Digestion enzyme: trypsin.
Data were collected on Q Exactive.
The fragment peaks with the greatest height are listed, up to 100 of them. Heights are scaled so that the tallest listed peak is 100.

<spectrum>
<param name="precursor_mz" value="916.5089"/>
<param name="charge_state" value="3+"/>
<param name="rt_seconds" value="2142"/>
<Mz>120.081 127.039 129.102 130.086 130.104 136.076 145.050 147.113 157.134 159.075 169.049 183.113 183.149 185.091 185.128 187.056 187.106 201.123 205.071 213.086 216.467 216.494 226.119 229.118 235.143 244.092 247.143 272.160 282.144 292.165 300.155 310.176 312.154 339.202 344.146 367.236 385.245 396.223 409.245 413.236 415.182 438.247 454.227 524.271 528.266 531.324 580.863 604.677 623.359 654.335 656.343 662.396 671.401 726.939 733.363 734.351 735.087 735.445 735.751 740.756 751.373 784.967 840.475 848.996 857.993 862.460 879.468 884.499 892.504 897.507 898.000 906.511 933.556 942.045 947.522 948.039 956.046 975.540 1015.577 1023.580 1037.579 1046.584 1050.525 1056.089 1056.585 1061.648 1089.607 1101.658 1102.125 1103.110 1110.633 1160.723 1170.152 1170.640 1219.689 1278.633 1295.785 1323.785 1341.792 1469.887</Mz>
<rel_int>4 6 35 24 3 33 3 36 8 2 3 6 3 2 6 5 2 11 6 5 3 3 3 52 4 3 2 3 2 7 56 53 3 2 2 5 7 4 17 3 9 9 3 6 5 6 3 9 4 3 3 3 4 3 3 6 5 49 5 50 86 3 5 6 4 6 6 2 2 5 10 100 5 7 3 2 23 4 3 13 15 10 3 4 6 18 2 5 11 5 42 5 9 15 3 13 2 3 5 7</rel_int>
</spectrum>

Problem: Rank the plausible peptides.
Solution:
1. IDAIDPPSRPTDKPLRLPLQDVYK (confidence 99%)

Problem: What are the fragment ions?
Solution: 129.102 -> y1-H2O, 130.086 -> y1-NH3, 130.104 -> y1-H2O isotope, 136.076 -> Imm-Y, 147.113 -> y1, 157.134 -> internal AI-CO, 185.091 -> internal PS, 185.128 -> internal AI, 201.123 -> a2, 213.086 -> internal DP, 229.118 -> b2, 244.092 -> internal QD, 272.160 -> a3, 282.144 -> b3-H2O, 292.165 -> y2-H2O, 300.155 -> b3, 310.176 -> y2, 339.202 -> internal PLQ, 385.245 -> a4, 409.245 -> y3, 413.236 -> b4, 415.182 -> internal DAID, 438.247 -> internal PPSR, 454.227 -> internal PLQD, 524.271 -> y4, 528.266 -> b5, 662.396 -> y11-H2O²⁺, 671.401 -> y11²⁺, 726.939 -> y12-NH3²⁺, 735.445 -> y12²⁺, 840.475 -> y22³⁺, 862.460 -> y7, 1102.125 -> y19-NH3²⁺, 1110.633 -> y19²⁺, 1170.152 -> b21²⁺, 1278.633 -> b12, 1323.785 -> y11-H2O, 1341.792 -> y11, 1469.887 -> y12